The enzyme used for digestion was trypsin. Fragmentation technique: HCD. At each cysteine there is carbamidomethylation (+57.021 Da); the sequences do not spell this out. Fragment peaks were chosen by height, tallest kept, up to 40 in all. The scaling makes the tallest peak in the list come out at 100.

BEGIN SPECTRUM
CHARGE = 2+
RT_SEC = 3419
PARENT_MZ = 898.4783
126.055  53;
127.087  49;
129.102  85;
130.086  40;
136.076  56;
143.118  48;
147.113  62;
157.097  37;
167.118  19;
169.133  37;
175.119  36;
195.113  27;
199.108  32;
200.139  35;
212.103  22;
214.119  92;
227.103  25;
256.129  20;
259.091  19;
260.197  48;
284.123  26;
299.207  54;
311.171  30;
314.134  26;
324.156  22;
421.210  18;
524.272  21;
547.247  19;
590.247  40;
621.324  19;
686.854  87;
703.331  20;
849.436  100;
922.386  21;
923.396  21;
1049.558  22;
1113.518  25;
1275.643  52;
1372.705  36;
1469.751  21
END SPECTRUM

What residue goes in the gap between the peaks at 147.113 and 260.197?
Taking the difference yields 113.084, in agreement with leucine or isoleucine (L/I), residue mass 113.084.

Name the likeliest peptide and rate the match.
VGGIPPPESLPSFEEIK
Est. probability: 99%
Alternative assignments: none close

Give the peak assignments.
129.102	a2
130.086	y1-NH3
147.113	y1
157.097	b2
167.118	internal-PP-CO
195.113	internal-PP
199.108	internal-PE-CO
214.119	b3
227.103	internal-PE
259.091	internal-EE
260.197	y2
314.134	internal-PES
324.156	internal-PPE
421.210	internal-PPPE
524.272	internal-PPESL
590.247	internal-PSFEE
621.324	internal-PPPESL
686.854	y12++
703.331	internal-PSFEEI
849.436	y7
1049.558	y9
1275.643	y11
1372.705	y12
1469.751	y13